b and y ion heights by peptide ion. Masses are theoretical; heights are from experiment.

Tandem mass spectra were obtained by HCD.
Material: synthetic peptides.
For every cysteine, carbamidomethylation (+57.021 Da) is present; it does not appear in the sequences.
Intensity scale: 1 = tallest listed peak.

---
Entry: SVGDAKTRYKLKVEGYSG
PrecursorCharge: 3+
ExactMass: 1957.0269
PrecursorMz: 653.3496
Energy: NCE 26
productMz: [163.071,187.108,244.129,326.135,359.156,553.801,558.288,572.306,700.880,723.925,764.928,788.446,800.446,816.957,852.446,857.960,886.471,898.489,936.005,942.005]
rel_int: [0.160,0.240,0.030,0.010,0.020,0.040,0.010,0.020,0.040,0.050,0.040,0.060,0.160,0.040,0.020,0.060,1.000,0.190,0.020,0.020]
ann: ["y2+","b2+","b3+","y3+","b4+","b10++","b6+","y10++","y12++","b13++","y13++","b14++","y14++","b15++","y8+","y15++","y16++","b16++","y17++","b17++"]

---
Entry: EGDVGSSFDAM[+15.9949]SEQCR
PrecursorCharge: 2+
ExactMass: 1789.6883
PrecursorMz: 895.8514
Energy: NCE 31
productMz: [175.119,302.098,335.150,401.167,458.188,463.208,545.220,580.229,592.251,679.283,695.772,826.318,894.348,897.355,1012.382,1159.451,1246.483,1333.515,1390.536]
rel_int: [0.140,0.800,0.290,0.070,0.070,0.360,0.060,0.050,0.240,0.700,0.070,0.380,0.060,0.540,0.780,0.560,0.550,0.310,1.000]
ann: ["y1+","b3+","y2+","b4+","b5+","y3+","b6+","y9++","y4+","y5+","y12++","y6+","b9+","y7+","y8+","y9+","y10+","y11+","y12+"]

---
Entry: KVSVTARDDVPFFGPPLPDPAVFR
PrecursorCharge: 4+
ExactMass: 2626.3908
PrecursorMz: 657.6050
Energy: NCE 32
productMz: [175.119,228.171,295.176,322.187,390.216,401.216,421.256,486.759,488.261,492.293,506.285,507.268,536.293,554.811,584.820,589.346,658.354,704.373,731.888,760.399,801.425,808.925,857.452,913.994,914.509,972.511,1011.562,1071.579,1108.615]
rel_int: [0.060,0.010,0.180,0.020,0.020,0.220,0.020,0.030,0.020,0.030,0.010,0.070,0.170,0.270,0.090,0.850,0.660,0.060,0.070,1.000,0.550,0.060,0.030,0.040,0.070,0.030,0.160,0.050,0.010]
ann: ["y1+","b2+","y5++","y2+","b11+++","y7++","y3+","b9++","b13+++","y4+","y9++","b14+++","b10++","y10++","b11++","y5+","b12++","y6+","b13++","b14++","y7+","b15++","b16++","b17++","y8+","b9+","y9+","b10+","y10+"]

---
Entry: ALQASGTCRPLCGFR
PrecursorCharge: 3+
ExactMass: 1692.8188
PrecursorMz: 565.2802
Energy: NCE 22
productMz: [185.128,313.187,384.224,453.242,471.256,533.258,583.781,612.292,655.808,691.327,749.376,755.356]
rel_int: [0.210,0.180,0.080,0.030,0.040,0.060,0.050,0.270,0.500,0.980,0.020,1.000]
ann: ["b2+","b3+","b4+","y7++","b5+","y8++","y9++","y10++","y11++","y12++","y6+","y13++"]

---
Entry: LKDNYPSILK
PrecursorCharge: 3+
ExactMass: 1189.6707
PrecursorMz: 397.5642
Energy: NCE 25
productMz: [147.113,242.186,260.197,279.186,317.663,357.213,360.718,373.281,460.313,471.256,475.253,539.301,557.366,634.320,818.404,931.488]
rel_int: [0.130,0.060,0.200,0.480,0.050,0.030,0.020,0.090,0.400,0.220,0.070,0.120,1.000,0.120,0.020,0.010]
ann: ["y1+","b2+","y2+","y5++","b5++","b3+","y6++","y3+","y4+","b4+","y8++","y9++","y5+","b5+","b7+","b8+"]

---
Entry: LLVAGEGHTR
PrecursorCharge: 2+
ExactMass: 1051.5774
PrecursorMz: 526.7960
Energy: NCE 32
productMz: [175.119,227.175,276.167,326.244,328.659,364.178,397.281,413.226,413.712,470.247,599.290,656.311,727.348,826.417,939.501]
rel_int: [0.060,0.900,0.040,0.170,0.080,0.180,0.030,0.030,0.340,0.280,0.080,0.630,1.000,0.960,0.070]
ann: ["y1+","b2+","y2+","b3+","y6++","y7++","b4+","y3+","y8++","y4+","y5+","y6+","y7+","y8+","y9+"]